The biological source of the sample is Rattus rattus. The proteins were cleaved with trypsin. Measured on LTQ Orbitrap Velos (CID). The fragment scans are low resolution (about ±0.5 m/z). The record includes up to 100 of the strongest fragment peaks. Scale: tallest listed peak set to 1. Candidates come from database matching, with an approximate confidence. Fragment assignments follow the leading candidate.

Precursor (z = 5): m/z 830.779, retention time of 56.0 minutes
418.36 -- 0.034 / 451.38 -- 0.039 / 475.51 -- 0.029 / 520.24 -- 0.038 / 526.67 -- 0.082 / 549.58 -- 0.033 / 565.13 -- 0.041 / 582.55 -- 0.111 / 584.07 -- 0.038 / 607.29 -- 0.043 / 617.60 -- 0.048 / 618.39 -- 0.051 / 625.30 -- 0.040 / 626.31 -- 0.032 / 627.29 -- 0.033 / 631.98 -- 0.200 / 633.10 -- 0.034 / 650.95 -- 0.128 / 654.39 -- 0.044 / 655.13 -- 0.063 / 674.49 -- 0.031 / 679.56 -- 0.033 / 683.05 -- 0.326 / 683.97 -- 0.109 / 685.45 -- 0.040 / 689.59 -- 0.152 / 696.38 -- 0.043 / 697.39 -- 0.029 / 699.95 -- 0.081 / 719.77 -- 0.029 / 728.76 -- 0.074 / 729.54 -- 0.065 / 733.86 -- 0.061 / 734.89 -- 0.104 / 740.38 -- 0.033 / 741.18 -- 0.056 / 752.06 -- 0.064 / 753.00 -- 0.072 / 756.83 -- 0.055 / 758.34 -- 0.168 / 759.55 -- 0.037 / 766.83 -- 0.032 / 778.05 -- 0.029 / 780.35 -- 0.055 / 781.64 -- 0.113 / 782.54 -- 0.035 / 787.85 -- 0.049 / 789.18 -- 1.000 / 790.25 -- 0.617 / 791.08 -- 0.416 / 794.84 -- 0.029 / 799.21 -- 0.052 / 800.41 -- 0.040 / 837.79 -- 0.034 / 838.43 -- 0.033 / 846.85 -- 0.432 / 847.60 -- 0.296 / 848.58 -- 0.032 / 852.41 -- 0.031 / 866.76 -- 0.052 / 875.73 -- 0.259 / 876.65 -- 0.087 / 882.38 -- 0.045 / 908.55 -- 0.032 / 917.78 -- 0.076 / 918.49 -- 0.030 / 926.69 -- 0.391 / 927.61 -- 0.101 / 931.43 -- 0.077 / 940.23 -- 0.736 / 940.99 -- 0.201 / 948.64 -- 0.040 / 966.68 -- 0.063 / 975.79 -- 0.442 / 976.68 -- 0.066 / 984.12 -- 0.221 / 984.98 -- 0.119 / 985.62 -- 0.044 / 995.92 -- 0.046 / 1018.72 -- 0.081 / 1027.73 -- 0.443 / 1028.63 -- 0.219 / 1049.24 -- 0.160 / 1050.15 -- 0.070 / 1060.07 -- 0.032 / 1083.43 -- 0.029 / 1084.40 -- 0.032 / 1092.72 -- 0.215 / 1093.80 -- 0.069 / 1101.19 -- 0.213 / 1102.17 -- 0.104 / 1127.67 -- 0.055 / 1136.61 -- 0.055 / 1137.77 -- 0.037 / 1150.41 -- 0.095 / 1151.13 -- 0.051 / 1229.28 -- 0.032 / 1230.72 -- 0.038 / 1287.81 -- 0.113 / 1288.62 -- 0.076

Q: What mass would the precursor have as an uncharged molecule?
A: Neutral mass: 4148.859 Da; formula: (m/z − 1.00728) × 5.

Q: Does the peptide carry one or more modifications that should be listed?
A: Yes. What should be reported: an iTRAQ 8-plex tag on the N-terminus, oxidation on M17, carbamidomethylation on C20, oxidation on M27, carbamidomethylation on C28 and an iTRAQ 8-plex tag on K32.

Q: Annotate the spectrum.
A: 789.18 = y11++; 940.23 = b15++; 1027.73 = y15++; 975.79 = b16++; 846.85 = b13++ or y12++; 926.69 = y13++; 683.05 = y9++; 875.73 = b14++; 984.12 = y14++; 1092.72 = b18++; 1101.19 = y16++; 631.98 = b9++; 758.34 = y17+++; 1049.24 = b17++; 689.59 = b10++; 1287.81 = b21++; 582.55 = b8++; 1150.41 = b19++ or y29-H2O+++; 948.64 = b5; 451.38 = y1; 418.36 = b1

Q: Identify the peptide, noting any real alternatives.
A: [+304.2054]-IEHTYTGGVDSDLGEAM[+15.9949]SDC[+57.0215]DPDGPLM[+15.9949]C[+57.0215]HTTK[+304.2054]
Certainty: confident

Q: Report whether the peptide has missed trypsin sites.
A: No.

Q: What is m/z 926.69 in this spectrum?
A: m/z 926.69 represents y13++, namely the last 13 residues (CDPDGPLMCHTTK), charge 2+.